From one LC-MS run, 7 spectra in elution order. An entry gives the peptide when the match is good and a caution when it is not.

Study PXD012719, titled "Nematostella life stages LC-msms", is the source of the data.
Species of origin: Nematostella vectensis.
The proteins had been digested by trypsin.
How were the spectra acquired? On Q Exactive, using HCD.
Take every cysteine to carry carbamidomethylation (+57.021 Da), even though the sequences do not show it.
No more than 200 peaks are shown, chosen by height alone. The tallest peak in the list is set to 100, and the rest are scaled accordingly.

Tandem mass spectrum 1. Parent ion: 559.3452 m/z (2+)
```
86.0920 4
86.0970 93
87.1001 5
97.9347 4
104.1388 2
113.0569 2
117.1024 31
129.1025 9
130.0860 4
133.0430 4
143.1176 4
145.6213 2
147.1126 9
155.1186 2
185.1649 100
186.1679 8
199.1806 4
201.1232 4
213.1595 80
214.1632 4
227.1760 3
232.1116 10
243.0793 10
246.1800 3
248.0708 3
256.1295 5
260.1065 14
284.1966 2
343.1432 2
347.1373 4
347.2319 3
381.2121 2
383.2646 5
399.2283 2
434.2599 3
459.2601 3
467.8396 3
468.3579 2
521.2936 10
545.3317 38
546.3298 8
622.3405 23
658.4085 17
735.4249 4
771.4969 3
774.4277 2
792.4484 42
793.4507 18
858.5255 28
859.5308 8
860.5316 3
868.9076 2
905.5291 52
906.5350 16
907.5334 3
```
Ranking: not identified
Precursor neutral mass: 1116.676 Da

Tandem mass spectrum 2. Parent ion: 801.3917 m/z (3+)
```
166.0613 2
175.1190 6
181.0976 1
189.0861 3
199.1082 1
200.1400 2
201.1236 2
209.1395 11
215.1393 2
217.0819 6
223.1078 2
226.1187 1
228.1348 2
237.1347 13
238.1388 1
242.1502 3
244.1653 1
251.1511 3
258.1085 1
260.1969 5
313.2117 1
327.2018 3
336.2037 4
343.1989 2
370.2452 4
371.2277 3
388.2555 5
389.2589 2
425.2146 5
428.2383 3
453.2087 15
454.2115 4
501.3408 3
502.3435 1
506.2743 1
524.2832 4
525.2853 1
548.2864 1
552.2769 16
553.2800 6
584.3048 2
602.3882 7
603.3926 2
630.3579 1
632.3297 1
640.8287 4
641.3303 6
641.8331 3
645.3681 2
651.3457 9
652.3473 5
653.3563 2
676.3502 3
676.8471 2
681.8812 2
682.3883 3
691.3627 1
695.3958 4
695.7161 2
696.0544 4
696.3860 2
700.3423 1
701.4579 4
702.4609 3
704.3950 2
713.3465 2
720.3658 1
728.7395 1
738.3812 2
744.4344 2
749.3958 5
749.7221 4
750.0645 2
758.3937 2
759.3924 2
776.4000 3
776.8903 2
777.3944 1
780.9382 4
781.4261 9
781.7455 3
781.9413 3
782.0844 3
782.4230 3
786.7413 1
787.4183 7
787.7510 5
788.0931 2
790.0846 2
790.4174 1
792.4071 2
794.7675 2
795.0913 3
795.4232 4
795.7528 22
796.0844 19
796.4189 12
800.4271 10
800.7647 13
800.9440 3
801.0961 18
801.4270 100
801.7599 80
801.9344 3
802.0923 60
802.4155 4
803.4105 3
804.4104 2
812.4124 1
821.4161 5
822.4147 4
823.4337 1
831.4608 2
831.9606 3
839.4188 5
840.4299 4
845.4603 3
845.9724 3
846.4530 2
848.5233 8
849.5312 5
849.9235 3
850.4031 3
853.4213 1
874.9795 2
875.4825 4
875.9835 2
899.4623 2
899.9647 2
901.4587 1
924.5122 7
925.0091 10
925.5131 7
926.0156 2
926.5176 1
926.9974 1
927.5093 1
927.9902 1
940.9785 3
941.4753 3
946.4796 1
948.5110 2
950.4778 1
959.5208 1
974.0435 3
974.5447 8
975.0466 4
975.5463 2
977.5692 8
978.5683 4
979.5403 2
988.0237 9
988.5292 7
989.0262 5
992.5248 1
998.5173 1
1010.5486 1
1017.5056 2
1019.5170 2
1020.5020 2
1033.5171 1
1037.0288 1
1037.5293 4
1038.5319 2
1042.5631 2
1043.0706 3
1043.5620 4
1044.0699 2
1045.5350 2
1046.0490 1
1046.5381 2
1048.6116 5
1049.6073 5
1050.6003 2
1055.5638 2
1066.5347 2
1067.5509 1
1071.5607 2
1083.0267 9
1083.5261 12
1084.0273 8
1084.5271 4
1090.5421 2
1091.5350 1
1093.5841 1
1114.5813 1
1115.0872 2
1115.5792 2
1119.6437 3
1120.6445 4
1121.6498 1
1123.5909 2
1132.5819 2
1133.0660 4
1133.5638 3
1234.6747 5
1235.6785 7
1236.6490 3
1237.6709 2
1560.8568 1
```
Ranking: no reliable match
Precursor neutral mass: 2401.153 Da

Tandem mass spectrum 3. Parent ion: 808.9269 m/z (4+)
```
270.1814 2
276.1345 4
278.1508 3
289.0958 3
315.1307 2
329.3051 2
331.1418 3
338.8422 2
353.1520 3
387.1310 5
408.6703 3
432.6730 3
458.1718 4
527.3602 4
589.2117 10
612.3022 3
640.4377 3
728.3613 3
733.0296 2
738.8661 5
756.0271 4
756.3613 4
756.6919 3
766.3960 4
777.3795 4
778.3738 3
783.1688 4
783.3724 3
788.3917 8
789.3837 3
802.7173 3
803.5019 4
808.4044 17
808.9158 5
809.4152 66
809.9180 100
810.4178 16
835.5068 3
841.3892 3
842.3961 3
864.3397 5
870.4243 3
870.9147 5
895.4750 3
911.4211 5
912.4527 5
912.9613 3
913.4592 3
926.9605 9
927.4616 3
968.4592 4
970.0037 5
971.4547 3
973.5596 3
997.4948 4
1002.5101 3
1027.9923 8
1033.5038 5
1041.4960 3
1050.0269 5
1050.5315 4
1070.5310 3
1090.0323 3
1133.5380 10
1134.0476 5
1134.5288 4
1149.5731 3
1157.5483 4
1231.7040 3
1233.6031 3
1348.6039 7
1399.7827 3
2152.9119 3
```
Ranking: unassigned
Precursor neutral mass: 3231.678 Da

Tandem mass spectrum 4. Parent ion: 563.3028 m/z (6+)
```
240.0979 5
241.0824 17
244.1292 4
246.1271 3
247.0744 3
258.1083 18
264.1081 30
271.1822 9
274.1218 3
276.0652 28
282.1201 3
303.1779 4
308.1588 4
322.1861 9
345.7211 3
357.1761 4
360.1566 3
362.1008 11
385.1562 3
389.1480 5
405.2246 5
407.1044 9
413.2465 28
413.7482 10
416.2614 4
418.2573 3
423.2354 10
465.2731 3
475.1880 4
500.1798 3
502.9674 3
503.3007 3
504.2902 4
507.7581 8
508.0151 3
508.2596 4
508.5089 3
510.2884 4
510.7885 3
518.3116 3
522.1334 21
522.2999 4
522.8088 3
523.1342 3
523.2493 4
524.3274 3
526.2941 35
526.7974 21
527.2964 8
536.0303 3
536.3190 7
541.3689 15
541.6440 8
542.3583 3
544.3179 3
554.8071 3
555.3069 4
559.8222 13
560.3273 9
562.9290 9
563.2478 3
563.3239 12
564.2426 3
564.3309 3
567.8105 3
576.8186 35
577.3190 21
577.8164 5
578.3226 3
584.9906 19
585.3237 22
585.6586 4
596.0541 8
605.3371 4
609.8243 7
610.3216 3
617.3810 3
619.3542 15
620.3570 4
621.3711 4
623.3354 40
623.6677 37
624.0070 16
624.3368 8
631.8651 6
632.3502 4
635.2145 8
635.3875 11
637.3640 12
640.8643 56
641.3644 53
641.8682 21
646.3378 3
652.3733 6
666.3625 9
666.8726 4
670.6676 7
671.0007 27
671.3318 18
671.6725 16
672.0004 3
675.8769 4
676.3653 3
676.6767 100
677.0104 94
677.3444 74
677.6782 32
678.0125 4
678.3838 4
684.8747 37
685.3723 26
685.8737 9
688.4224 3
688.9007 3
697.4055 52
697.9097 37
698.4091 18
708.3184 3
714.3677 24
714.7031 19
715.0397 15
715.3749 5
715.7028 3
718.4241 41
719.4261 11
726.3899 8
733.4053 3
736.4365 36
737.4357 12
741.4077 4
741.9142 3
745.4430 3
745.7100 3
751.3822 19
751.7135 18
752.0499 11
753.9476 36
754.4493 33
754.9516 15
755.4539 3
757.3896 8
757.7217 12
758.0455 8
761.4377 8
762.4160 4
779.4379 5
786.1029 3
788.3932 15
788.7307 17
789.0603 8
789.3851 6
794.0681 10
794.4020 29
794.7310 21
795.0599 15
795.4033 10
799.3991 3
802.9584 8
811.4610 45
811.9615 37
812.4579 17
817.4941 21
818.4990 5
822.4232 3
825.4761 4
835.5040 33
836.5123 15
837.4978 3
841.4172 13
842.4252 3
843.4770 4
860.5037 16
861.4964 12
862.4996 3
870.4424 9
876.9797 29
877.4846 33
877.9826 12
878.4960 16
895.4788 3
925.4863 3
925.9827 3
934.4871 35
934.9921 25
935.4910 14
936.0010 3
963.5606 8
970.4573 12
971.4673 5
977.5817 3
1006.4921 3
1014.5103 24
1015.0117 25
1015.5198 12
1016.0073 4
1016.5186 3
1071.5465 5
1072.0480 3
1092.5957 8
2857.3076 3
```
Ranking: no reliable match
Precursor neutral mass: 3373.773 Da

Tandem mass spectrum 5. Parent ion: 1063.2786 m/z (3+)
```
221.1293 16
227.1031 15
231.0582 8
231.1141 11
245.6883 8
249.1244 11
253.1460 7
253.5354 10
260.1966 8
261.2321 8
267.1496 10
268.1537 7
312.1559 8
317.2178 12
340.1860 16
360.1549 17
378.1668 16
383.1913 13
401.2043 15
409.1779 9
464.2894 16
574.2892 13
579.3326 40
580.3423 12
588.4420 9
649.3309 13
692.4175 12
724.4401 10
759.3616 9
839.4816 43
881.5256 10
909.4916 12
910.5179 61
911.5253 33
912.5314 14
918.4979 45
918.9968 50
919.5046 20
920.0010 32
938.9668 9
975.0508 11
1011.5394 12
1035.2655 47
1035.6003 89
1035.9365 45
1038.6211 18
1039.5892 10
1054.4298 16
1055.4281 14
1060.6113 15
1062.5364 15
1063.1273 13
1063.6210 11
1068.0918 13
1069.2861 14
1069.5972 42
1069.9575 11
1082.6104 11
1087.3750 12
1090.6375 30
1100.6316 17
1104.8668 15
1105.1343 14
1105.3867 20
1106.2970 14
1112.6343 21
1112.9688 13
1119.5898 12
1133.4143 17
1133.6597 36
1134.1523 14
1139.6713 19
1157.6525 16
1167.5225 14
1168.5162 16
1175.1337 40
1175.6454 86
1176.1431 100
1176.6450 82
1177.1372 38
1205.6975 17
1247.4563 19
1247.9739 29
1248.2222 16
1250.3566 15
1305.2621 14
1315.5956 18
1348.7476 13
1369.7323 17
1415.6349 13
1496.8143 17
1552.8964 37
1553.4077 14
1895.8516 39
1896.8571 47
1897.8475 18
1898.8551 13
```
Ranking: no peptide assigned
Precursor neutral mass: 3186.814 Da

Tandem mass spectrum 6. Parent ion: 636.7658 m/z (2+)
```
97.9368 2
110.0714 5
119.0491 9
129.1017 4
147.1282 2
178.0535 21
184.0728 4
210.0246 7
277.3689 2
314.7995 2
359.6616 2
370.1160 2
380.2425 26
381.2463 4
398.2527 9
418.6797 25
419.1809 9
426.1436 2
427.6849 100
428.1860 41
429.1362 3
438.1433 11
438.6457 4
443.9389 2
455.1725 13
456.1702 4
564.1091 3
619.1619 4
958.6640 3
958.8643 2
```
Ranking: unidentified
Precursor neutral mass: 1271.517 Da

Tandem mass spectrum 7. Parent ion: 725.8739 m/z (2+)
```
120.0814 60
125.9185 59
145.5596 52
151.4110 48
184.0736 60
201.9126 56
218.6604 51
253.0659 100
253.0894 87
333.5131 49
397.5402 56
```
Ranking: not identified
Precursor neutral mass: 1449.733 Da